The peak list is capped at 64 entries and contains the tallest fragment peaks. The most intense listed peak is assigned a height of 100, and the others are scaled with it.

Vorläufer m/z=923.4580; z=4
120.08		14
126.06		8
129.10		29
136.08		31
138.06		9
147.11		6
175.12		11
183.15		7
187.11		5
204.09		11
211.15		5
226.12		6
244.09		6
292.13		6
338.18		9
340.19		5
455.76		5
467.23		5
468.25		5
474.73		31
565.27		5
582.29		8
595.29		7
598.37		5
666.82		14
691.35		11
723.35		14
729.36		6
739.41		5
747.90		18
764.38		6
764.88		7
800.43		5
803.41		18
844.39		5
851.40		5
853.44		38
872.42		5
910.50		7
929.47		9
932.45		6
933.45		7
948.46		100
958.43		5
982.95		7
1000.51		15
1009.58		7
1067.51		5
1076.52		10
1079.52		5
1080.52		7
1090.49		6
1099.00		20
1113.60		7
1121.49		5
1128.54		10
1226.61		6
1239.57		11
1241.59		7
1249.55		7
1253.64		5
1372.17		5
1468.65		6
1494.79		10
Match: VSLKPEQQVEDQLPLEQNFN[+0.9840]NYQPQQQEYR [45%] / VSLKPEQQVEDQLPLEQNFNN[+0.9840]YQPQQQEYR [40%] / VSLKPEQQVEDQLPLEQN[+0.9840]FNNYQPQQQEYR [10%]
These differ only in where the modification sits.
Protein match: Putative cuticle protein (BmorCPR34, C0H6M6); Organism: Bombyx mori; Observed mass: 3689.803 Da
Assigned peaks, taking the likeliest candidate:
| m/z | ion |
|---|---|
| 120.08 | Imm-F |
| 136.08 | Imm-Y |
| 175.12 | y_1 |
| 183.15 | internal LP-CO |
| 187.11 | b_2 |
| 211.15 | internal LP |
| 226.12 | internal QP |
| 244.09 | internal DQ |
| 292.13 | internal YQ |
| 338.18 | y_2 |
| 340.19 | internal PLE |
| 455.76 | b_8 2+ |
| 467.23 | y_3 |
| 468.25 | internal PLEQ |
| 474.73 | y_7 2+ |
| 582.29 | internal PEQQV |
| 595.29 | y_4 |
| 691.35 | b_12 2+ |
| 723.35 | y_5 |
| 729.36 | internal PLEQNF |
| 747.90 | b_13 2+ |
| 851.40 | y_6 |
| 910.50 | b_8 |
| 948.46 | y_7 |
| 1009.58 | b_9 |
| 1076.52 | y_8 |
| 1090.49 | y_17-NH3 2+ |
| 1099.00 | y_17 2+ |
| 1226.61 | b_21 2+ |
| 1239.57 | y_9 |
| 1253.64 | b_11 |
| 1372.17 | b_23 2+ |
| 1468.65 | y_11 |
| 1494.79 | b_13 |

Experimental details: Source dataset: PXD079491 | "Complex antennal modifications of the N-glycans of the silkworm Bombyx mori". Species sampled: Bombyx mori. Experimental condition: extract: HILIC glycopeptide enrichment, trypsin in-solution digest. Digested with trypsin. Measured on Q Exactive HF (HCD).